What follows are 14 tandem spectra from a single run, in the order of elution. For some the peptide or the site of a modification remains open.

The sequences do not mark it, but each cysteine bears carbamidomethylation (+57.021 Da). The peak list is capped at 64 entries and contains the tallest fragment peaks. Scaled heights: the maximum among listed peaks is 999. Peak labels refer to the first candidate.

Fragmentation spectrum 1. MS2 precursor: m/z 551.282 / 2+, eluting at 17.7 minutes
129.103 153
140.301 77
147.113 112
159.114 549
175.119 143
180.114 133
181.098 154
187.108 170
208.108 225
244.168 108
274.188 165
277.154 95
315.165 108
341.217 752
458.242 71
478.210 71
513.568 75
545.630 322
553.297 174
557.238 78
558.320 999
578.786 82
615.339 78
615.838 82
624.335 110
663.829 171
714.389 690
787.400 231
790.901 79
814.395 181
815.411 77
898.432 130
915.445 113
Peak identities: y1 at 147.11; y2 at 244.17; y3 at 341.22; y5 at 553.30; y5++ at 277.15; y6 at 624.34; y7 at 787.40; y8 at 915.45; b2 at 187.11; b3 at 315.17; y1-H2O at 129.10; y8-NH3 at 898.43; a2 at 159.11
Best candidate: SVQYAPDPPK
Match confidence: 0.99
Lower-ranked matches: none
Calculated mass: 1100.5502 Da
Bond coverage: 7 of 9
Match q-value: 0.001

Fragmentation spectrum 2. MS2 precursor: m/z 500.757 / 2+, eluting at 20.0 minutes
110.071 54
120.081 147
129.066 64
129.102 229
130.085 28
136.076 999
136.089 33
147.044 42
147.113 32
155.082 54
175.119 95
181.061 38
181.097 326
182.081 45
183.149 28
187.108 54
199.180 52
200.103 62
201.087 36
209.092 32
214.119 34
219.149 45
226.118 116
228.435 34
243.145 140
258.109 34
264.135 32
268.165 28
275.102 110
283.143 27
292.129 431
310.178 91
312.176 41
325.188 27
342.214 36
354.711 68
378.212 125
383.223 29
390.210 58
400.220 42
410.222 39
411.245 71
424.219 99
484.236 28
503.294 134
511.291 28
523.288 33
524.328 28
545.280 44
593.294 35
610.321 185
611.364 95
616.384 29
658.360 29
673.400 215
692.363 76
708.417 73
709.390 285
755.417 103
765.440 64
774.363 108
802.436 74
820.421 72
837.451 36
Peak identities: y1 at 182.08; y2 at 310.18; y3 at 424.22; y4 at 523.29; y5 at 610.32; y6 at 709.39; y7 at 837.45; b2 at 292.13; b7++ at 410.22; y5-NH3 at 593.29; y6-NH3 at 692.36; y7-NH3 at 820.42; b2-NH3 at 275.10; a2 at 264.14; internal VS at 187.11; internal VN at 214.12; internal NK at 243.15; internal VNK at 342.21; internal VSVN at 400.22; immonium Y at 136.08
Best candidate: YQVSVNKY
Match confidence: 0.99
Lower-ranked matches: none
Calculated mass: 999.5025 Da
Bond coverage: 7 of 7
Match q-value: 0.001

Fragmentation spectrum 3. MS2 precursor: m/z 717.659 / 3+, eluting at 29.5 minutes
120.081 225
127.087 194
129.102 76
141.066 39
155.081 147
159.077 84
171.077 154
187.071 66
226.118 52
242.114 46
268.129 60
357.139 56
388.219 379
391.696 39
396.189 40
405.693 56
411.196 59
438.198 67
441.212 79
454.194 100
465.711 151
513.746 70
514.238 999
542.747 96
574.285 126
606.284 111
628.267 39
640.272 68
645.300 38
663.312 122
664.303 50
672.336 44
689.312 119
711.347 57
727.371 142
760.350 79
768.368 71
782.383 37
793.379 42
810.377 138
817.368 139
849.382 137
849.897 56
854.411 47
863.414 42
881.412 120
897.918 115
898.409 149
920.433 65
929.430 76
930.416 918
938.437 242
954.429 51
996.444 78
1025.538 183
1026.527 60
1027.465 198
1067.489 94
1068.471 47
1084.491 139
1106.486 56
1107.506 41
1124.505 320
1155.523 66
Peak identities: no ion series assigned
Best candidate: no peptide assigned

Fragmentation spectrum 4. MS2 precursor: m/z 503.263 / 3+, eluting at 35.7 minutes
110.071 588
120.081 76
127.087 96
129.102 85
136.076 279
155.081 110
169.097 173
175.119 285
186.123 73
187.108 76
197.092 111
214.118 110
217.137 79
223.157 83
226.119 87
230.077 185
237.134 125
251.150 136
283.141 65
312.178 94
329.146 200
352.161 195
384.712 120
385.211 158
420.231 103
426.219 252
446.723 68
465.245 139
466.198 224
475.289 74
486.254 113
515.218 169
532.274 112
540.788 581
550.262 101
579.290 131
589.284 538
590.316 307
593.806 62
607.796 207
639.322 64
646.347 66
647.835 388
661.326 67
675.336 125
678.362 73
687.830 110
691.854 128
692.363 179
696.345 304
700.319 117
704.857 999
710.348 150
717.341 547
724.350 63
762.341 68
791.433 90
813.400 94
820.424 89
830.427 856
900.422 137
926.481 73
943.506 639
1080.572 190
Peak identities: y1 at 175.12; y2 at 312.18; y3 at 426.22; y4 at 589.28; y5 at 717.34; y6 at 830.43; y7 at 943.51; y8 at 1080.57; y8++ at 540.79; y9++ at 590.32; y10++ at 647.84; y11++ at 704.86; b2 at 214.12; b3 at 329.15; b5++ at 283.14; b6 at 678.36; b7 at 791.43; y5-NH3 at 700.32; y6-NH3 at 813.40; y7-NH3 at 926.48; y8-NH3++ at 532.27; y10-NH3++ at 639.32; y11-NH3++ at 696.35; b2-NH3 at 197.09; b6-NH3 at 661.33; a2 at 186.12; internal HL-CO at 223.16; internal ND at 230.08; internal VH at 237.13; internal HL at 251.15; internal DVH at 352.16; internal DVHL at 465.25; immonium H at 110.07; immonium Y at 136.08
Best candidate: VNDVHLLQYNHR
Match confidence: 0.99
Lower-ranked matches: none
Calculated mass: 1506.7692 Da
Bond coverage: 11 of 11
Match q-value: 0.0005

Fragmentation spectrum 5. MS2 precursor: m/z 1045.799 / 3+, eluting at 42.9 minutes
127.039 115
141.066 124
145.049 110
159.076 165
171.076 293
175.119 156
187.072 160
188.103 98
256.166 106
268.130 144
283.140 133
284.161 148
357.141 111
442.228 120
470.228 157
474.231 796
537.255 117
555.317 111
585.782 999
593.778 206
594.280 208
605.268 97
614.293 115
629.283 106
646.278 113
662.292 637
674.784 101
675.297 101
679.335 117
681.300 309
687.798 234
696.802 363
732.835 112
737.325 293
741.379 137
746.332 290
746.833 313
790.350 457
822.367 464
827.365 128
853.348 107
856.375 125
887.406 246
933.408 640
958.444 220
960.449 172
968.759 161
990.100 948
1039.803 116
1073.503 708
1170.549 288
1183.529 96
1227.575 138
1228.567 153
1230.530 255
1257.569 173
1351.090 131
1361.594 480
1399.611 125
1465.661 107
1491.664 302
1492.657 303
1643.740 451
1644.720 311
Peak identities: y1 at 175.12; y11 at 1361.59; y11++ at 681.30; y14 at 1643.74; y14++ at 822.37; b7 at 853.35; b11++ at 646.28; b12++ at 696.80; b13 at 1491.66; b13++ at 746.33; b16++ at 887.41; b12-H2O++ at 687.80; b13-H2O++ at 737.33; internal PGQ at 283.14; b13++ isotope at 746.83; b13 isotope at 1492.66
Best candidate: AAYCACRPGFHTVPGQPGCQDINECLR via the M+1 peak
Match confidence: 0.60
Lower-ranked matches: none

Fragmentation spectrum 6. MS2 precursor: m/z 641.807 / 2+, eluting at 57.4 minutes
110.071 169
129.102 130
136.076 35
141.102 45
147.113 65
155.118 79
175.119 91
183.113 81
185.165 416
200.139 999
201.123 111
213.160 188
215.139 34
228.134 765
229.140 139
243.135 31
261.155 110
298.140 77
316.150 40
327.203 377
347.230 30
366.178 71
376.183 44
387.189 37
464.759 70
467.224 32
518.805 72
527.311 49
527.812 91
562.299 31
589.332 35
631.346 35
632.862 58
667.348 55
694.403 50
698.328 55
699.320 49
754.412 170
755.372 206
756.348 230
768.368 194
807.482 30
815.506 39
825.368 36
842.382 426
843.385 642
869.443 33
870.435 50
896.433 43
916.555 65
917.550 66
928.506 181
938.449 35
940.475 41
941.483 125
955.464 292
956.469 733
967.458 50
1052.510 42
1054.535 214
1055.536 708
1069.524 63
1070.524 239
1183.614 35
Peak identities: y1 at 175.12; y6 at 768.37; y7 at 896.43; y8 at 967.46; b3 at 316.15; b4 at 387.19; b7 at 699.32; b3-H2O at 298.14
Best candidate: DSLAQPSFFDR
Match confidence: 0.40
Lower-ranked matches: none

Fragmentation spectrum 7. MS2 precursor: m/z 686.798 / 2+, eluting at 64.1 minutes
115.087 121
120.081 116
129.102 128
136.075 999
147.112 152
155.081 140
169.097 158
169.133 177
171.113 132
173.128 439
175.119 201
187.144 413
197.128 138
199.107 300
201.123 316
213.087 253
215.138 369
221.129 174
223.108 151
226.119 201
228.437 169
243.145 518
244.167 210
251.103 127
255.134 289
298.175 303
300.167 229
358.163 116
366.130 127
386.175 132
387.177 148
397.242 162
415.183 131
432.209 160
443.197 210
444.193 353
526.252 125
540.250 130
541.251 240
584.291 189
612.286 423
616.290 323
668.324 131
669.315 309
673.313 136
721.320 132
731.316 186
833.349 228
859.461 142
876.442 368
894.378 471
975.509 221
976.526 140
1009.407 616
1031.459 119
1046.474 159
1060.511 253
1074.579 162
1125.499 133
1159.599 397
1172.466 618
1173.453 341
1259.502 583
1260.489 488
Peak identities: y1 at 175.12; y4 at 616.29; y5 at 731.32; y6 at 894.38; y7 at 1009.41; y8 at 1172.47; y9 at 1259.50; b2 at 201.12; a2 at 173.13; internal SYD at 366.13; immonium F at 120.08; immonium Y at 136.08
Best candidate: ISYDYDFYMR
Match confidence: 0.99
Lower-ranked matches: none
Calculated mass: 1371.5805 Da
Bond coverage: 7 of 9
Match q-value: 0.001

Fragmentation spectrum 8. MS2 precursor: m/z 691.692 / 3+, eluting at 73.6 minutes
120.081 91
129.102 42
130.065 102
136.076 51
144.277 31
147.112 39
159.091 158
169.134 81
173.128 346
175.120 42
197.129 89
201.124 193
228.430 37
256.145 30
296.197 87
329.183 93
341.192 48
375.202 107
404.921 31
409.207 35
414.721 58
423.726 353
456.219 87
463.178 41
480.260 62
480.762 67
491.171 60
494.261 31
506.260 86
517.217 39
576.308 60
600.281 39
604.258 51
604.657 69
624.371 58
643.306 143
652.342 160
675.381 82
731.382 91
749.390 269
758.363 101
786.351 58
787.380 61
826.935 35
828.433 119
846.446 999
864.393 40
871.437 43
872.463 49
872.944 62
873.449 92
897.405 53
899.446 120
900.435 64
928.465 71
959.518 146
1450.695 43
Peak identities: y1 at 147.11; y3 at 341.19; y4 at 456.22; y6 at 652.34; y7 at 749.39; y7++ at 375.20; y8 at 846.45; y8++ at 423.73; y9 at 959.52; y9++ at 480.26; y16++ at 872.94; b2 at 201.12; b3 at 329.18; b6 at 624.37; b8 at 871.44; b9 at 928.47; y1-H2O at 129.10; b4-NH3 at 409.21; a2 at 173.13; internal PV-CO at 169.13; internal PV at 197.13; internal PVV at 296.20; internal SCGW at 491.17; internal PPPVN[Deamidated] at 506.26; internal PVVSCG at 600.28; immonium W at 159.09; y9++ isotope at 480.76; y16++ isotope at 873.45
Best candidate: SLQPVVSCGWLPPPVN[Deamidated]GHK
Match confidence: 0.99
Lower-ranked matches: none
Calculated mass: 2072.0513 Da
Bond coverage: 12 of 18
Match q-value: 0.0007

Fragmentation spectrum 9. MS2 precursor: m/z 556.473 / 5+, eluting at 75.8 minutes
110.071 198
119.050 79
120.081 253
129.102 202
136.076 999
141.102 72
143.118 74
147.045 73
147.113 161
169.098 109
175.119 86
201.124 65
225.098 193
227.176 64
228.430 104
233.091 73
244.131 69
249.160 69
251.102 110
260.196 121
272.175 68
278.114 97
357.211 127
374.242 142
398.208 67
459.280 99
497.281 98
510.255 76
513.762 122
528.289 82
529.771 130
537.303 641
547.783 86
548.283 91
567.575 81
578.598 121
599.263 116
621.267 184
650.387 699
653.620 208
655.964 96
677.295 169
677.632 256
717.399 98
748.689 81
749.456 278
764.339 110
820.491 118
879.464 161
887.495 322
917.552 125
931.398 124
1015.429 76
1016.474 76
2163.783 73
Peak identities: y1 at 147.11; y2 at 260.20; y3 at 374.24; y4 at 537.30; y5 at 650.39; y6 at 749.46; y7 at 820.49; y8 at 917.55; y8++ at 459.28; y12++ at 717.40; b6 at 764.34; b15++ at 931.40; b15+++ at 621.27; b16+++ at 653.62; b17++ at 1015.43; b17+++ at 677.30; y1-H2O at 129.10; y3-NH3 at 357.21; a2 at 251.10; internal PA-CO at 141.10; internal PA at 169.10; internal DK at 244.13; internal YN at 278.11; immonium H at 110.07; immonium Y at 136.08; b17+++ isotope at 677.63
Best candidate: YDKIEDMAMM[Oxidation]THLHEPAVLYNLK
Match confidence: 0.85
Lower-ranked matches: none
Calculated mass: 2777.3227 Da
Bond coverage: 10 of 22

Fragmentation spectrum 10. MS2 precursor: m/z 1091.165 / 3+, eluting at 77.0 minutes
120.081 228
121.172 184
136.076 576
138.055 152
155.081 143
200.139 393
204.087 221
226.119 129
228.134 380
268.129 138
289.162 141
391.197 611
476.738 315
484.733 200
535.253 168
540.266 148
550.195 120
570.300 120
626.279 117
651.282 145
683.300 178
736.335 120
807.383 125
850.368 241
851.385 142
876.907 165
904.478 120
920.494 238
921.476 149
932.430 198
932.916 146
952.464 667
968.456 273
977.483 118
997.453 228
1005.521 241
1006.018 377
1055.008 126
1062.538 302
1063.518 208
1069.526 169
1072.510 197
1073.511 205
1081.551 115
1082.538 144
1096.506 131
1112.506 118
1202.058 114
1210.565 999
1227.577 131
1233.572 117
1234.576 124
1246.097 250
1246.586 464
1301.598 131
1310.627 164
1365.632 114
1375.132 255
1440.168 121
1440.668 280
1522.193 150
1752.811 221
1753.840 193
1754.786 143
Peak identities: y9 at 997.45; y10 at 1096.51; y11 at 1233.57; y16 at 1752.81; y16++ at 876.91; y19++ at 1055.01; y20++ at 1112.51; y22++ at 1210.57; y23++ at 1246.10; y26++ at 1440.17; b2 at 228.13; b3 at 391.20; b5 at 651.28; b7 at 850.37; y17-NH3++ at 932.43; y22-NH3++ at 1202.06; y24-NH3++ at 1301.60; y25-H2O++ at 1365.63; a2 at 200.14; internal PVDLD at 540.27; immonium F at 120.08; immonium Y at 136.08; y11 isotope at 1234.58; y26++ isotope at 1440.67
Best candidate: NLYMEQAPVDLDQPTSSFHVGTCFANAEK via the M+2 peak
Match confidence: 0.50
Lower-ranked matches: NLYMEQ[Deamidated]APVDLDQPTSSFHVGTCFANAEK via the M+1 peak (prob. 0.40)

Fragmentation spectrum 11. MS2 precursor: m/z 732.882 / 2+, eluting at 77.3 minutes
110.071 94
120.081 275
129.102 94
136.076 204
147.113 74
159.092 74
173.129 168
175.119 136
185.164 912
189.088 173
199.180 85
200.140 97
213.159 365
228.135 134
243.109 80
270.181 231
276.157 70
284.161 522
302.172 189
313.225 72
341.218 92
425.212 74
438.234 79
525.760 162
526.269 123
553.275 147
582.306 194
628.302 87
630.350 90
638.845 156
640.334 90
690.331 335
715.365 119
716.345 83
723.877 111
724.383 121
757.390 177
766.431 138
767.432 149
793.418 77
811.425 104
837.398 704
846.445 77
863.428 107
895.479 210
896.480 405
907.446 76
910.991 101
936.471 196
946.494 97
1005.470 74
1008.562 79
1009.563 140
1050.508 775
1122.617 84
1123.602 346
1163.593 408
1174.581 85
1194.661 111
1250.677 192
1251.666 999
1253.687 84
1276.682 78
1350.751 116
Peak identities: y1 at 175.12; y3 at 425.21; y4 at 553.28; y5 at 690.33; y6 at 837.40; y7 at 936.47; y8 at 1050.51; y8++ at 525.76; y9 at 1163.59; y9++ at 582.31; y10 at 1276.68; y10++ at 638.85; b2 at 189.09; b3 at 302.17; b3-H2O at 284.16; precursor-H2O++ at 723.88; internal IN-CO at 200.14; internal IN at 228.14; internal IIN at 341.22; immonium H at 110.07; immonium F at 120.08; immonium Y at 136.08; precursor-H2O++ isotope at 724.38
Best candidate: STIINVFHQYSR
Match confidence: 0.99
Lower-ranked matches: none
Calculated mass: 1463.7521 Da
Bond coverage: 9 of 11
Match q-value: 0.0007

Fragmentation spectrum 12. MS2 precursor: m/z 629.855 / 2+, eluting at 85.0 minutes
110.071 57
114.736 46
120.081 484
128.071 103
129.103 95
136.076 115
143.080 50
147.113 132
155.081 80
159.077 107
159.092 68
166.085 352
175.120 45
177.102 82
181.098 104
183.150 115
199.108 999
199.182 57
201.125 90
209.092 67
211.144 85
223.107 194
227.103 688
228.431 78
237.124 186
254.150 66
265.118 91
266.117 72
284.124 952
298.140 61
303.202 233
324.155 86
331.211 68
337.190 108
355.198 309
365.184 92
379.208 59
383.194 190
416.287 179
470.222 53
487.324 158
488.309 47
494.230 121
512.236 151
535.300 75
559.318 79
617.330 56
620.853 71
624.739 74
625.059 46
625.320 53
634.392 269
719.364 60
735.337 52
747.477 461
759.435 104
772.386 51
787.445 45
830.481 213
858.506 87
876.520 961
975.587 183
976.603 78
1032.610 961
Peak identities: y1 at 147.11; y3 at 303.20; y4 at 416.29; y5 at 487.32; y6 at 634.39; y7 at 747.48; y8 at 876.52; y9 at 975.59; y10 at 1032.61; b2 at 227.10; b3 at 284.12; b4 at 383.19; b5 at 512.24; b6 at 625.32; b7 at 772.39; y1-H2O at 129.10; y8-H2O at 858.51; b2-H2O at 209.09; b4-H2O at 365.18; a1 at 128.07; a2 at 199.11; a4 at 355.20; precursor-H2O++ at 620.85; immonium F at 120.08
Best candidate: [Delta:H(2)C(2)]-EAGVELFAIGVK
Match confidence: 0.80
Lower-ranked matches: none

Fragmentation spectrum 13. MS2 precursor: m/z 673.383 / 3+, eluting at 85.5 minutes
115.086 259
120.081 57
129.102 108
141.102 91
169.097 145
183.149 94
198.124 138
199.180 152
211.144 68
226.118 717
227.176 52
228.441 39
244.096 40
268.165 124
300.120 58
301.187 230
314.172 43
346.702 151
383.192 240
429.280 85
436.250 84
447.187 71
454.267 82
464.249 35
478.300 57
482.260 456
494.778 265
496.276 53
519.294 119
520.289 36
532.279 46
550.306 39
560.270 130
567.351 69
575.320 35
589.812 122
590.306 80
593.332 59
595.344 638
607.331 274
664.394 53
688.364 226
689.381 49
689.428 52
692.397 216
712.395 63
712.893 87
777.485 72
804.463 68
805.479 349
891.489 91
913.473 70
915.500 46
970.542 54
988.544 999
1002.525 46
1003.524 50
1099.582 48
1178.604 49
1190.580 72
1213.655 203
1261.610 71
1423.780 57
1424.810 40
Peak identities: y3 at 301.19; y4 at 429.28; y6 at 689.43; y7 at 804.46; y8 at 891.49; y9 at 988.54; y9++ at 494.78; y11 at 1213.66; y11++ at 607.33; y13 at 1423.78; y13++ at 712.40; b2 at 169.10; b3 at 268.17; b4 at 383.19; b5 at 482.26; b6 at 595.34; b7 at 692.40; b8 at 805.48; y1-H2O at 129.10; y9-H2O at 970.54; y10-NH3 at 1099.58; b5-H2O at 464.25; a2 at 141.10; a5 at 454.27; a6 at 567.35; a8 at 777.49; internal IP-CO at 183.15; internal PQ-CO at 198.12; internal IP at 211.14; internal PQ at 226.12; internal PSD at 300.12; internal VDV at 314.17; internal PSDF at 447.19; internal PSDFL at 560.27; internal PSDFLK at 688.36; immonium F at 120.08; y13++ isotope at 712.89
Best candidate: PAVDVIPLPQPSDFLKPGK
Match confidence: 0.99
Lower-ranked matches: none
Calculated mass: 2017.1248 Da
Bond coverage: 13 of 18
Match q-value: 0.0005

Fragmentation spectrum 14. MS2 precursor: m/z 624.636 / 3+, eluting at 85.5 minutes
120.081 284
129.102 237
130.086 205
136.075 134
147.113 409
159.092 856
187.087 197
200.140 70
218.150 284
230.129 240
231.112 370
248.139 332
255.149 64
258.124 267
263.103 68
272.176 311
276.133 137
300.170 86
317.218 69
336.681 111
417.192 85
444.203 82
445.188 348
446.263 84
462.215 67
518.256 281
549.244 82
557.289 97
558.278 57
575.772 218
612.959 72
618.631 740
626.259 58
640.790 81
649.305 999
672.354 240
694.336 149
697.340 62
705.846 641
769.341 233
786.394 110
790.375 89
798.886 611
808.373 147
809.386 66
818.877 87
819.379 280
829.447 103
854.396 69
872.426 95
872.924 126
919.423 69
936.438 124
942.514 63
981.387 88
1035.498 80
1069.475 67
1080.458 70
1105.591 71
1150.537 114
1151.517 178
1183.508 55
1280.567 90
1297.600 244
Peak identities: no ion series assigned
Best candidate: unassigned

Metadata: Sample organism: Rattus norvegicus. Recorded for this sample: material: decellularized polycaprolactone fiber reinforced biotube. Proteins were digested with trypsin. Note that the data were acquired on Orbitrap Fusion with HCD fragmentation.